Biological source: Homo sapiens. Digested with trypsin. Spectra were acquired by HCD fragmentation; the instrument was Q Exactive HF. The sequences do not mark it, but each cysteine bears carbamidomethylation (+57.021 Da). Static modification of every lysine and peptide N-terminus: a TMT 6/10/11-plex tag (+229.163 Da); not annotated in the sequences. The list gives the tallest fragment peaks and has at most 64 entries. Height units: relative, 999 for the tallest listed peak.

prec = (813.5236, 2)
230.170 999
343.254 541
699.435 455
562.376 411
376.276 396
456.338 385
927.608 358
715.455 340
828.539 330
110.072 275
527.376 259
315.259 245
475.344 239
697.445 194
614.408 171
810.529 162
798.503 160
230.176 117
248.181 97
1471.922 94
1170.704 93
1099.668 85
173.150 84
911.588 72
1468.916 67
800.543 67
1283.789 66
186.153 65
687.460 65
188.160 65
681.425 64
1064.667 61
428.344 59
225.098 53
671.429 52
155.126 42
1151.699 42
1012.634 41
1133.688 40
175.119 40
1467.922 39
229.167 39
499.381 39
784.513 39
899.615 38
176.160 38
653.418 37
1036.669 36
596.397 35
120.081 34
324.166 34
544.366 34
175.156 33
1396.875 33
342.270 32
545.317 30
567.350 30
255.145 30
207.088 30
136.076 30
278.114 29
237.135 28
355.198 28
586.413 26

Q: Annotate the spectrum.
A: 376.276 [y1], 475.344 [y2], 562.376 [y3], 699.435 [y4], 798.503 [y5], 911.588 [y6], 1012.634 [y7], 1099.668 [y8], 1170.704 [y9], 1283.789 [y10], 343.254 [b1], 456.338 [b2], 527.376 [b3], 614.408 [b4], 715.455 [b5], 828.539 [b6], 927.608 [b7], 1064.667 [b8], 1151.699 [b9], 544.366 [y3-H2O], 681.425 [y4-H2O], 596.397 [b4-H2O], 697.445 [b5-H2O], 810.529 [b6-H2O], 1133.688 [b9-H2O], 567.350 [b9-H2O++], 315.259 [a1], 428.344 [a2], 499.381 [a3], 586.413 [a4], 687.460 [a5], 800.543 [a6], 899.615 [a7], 1036.669 [a8], 207.088 [internal-HS-H2O], 225.098 [internal-HS], 237.135 [internal-VH], 324.166 [internal-VHS], 110.072 [immonium H], 230.170 [intact tag]

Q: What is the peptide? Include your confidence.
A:
1. LLASTLVHSVK 0.99

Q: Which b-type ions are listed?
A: b1, b2, b3, b4, b5, b6, b7, b8 and b9.